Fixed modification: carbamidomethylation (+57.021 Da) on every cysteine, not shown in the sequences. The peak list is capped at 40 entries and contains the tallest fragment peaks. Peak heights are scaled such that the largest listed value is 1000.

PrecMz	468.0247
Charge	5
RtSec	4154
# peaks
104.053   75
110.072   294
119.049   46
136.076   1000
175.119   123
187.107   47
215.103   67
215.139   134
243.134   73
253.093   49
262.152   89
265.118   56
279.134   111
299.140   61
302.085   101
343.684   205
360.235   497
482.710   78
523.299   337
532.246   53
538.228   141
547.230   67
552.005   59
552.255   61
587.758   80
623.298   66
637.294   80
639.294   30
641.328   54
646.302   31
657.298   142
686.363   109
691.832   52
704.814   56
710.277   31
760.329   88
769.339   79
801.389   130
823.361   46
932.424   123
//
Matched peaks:
175.119	y1 +R
360.235	y3 +GK
523.299	y4 +Y
262.152	y4^2
686.363	y5 +Y
343.684	y5^2
801.389	y6 +D
932.424	y7 +M
623.298	y10^2 +DVV
691.832	y11^2 +H
243.134	b2 +IE
823.361	b8-H2O
215.139	a2
187.107	int. DV-CO
215.103	int. DV
253.093	int. HD
104.053	Imm-M
110.072	Imm-H
136.076	Imm-Y
Match: IETGHSDTIHDVVMDYYGKR
Match confidence: probable
PTMs: none; Calculated mass: 2335.0903 Da; Precursor error: -1.4 ppm; From protein: Protein transport protein SEC13 homolog A (SEC13A, Q9SRI1); Position in protein: 6-25; Observed mass: 2335.087 Da; Order not fixed by the main ion series: I1-E2, T3-I9, D11-V13, G18-K19

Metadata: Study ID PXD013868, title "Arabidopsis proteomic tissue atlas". organism=Arabidopsis thaliana. For digestion, trypsin was used. The fragmentation method was HCD, and the measurements were made on Q Exactive HF.